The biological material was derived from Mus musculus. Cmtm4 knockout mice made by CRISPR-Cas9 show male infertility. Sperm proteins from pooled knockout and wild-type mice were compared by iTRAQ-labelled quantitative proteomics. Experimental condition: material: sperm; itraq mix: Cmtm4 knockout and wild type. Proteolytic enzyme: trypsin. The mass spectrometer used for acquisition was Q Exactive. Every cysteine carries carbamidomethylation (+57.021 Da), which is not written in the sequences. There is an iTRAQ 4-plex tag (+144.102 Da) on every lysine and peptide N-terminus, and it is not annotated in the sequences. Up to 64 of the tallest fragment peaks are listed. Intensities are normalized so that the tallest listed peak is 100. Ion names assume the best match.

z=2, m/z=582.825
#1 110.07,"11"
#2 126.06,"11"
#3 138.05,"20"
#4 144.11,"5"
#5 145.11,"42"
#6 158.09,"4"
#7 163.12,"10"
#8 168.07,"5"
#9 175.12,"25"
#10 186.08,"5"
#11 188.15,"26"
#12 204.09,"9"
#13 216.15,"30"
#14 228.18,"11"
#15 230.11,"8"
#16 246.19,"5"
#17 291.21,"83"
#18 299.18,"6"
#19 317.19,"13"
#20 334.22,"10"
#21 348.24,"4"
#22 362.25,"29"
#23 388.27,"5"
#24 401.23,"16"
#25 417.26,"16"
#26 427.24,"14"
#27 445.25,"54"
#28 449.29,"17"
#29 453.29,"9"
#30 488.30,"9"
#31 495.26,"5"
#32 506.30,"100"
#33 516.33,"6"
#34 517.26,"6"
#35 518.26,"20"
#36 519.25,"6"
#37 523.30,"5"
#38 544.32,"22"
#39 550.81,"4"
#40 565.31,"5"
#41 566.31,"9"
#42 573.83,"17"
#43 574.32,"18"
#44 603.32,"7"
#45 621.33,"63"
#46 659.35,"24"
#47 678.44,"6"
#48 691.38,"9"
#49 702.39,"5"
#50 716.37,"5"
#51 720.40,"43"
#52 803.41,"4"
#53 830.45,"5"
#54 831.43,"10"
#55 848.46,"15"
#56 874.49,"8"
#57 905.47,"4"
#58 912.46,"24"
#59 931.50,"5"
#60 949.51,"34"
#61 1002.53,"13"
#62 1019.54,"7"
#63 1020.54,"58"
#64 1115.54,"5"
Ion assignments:
  291.21 y1 +K
  362.25 y2 +A
  449.29 y3 +S
  506.30 y4 +G
  621.33 y5 +D
  720.40 y6 +V
  848.46 y7 +Q
  949.51 y8 +T
  216.15 b1 +A
  317.19 b2 +T
  445.25 b3 +Q
  544.32 b4 +V
  659.35 b5 +D
  716.37 b6 +G
  803.41 b7 +S
  488.30 y4-H2O
  603.32 y5-H2O
  702.39 y6-H2O
  830.45 y7-H2O
  831.43 y7-NH3
  931.50 y8-H2O
  299.18 b2-H2O
  427.24 b3-H2O
  188.15 a1
  417.26 a3
  516.33 a4
  573.83 prec-H2O++
  574.32 prec-NH3++
  230.11 int(TQ)
  145.11 intact tag
Candidate: ATQVDGSAK, probability 99%
Calculated mass: 1163.6390 Da
Intensity explained: 67%
Species: Mus musculus
Order taken from the database: none